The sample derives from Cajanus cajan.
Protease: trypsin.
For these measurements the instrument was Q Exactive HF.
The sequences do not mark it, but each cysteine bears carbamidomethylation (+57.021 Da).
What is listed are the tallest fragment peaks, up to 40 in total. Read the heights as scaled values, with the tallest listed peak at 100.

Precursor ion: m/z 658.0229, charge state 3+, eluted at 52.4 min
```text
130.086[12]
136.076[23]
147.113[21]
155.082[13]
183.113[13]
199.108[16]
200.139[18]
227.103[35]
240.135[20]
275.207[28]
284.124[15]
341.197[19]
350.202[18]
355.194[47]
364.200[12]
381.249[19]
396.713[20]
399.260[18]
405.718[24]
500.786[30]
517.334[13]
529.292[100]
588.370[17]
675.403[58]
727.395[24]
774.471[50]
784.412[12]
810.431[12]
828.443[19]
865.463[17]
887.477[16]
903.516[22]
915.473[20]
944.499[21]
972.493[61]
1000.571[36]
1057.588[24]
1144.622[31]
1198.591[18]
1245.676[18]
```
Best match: MR[Methyl]INPTTSGPEVSALEKK (prob. 85%)
Mods: methylation on R2
Calculated mass: 1971.0459 Da
Error: +0.5 ppm
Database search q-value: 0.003
Fragment matches:
529.292: b4
972.493: b9
675.403: y6
774.471: y7
355.194: b6-H2O 2+
1000.571: y9
227.103: int PE
1144.622: y11
500.786: y9 2+
275.207: y2
727.395: b6
1057.588: y10
405.718: b7-H2O 2+
903.516: y8
147.113: y1
944.499: a9
915.473: b8
828.443: b7
1198.591: b11
1245.676: y12
588.370: y5
199.108: int PT
887.477: a8
284.124: int GPE
517.334: y4
155.082: int GP
810.431: b7-H2O
130.086: y1-NH3
364.200: b6 2+